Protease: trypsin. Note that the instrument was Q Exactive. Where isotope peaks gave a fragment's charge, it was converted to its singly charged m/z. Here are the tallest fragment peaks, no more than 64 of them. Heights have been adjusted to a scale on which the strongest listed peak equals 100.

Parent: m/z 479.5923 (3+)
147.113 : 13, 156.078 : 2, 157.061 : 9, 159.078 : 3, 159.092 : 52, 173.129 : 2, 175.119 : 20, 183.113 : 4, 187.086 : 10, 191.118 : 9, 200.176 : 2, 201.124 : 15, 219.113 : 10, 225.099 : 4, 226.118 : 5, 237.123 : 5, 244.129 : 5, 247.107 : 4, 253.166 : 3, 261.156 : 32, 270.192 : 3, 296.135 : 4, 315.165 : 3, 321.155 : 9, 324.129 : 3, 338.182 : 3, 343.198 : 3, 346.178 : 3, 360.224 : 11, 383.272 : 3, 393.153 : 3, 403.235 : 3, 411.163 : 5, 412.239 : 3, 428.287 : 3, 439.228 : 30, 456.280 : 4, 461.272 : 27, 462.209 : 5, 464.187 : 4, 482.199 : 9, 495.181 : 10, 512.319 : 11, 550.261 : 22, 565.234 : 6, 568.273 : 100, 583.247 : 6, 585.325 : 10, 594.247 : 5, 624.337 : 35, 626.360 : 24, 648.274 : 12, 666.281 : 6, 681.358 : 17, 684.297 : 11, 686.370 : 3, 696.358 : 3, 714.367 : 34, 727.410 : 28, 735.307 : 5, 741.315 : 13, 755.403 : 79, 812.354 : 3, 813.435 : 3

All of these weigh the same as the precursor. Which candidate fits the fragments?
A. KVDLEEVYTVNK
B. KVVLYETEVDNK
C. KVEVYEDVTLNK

A: KVDLEEVYTVNK. Per candidate, the matched b and y ions number 10 for A, 2 for B and 3 for C.

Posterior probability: 0.99
Matched peaks: 147.113 y1; 200.176 a2; 244.129 y2-17; 261.156 y2; 315.165 int(TVN); 343.198 b3; 360.224 y3; 428.287 a4; 456.280 b4; 461.272 y4; 585.325 b5; 624.337 y5; 686.370 a6; 696.358 b6-18; 714.367 b6; 813.435 b7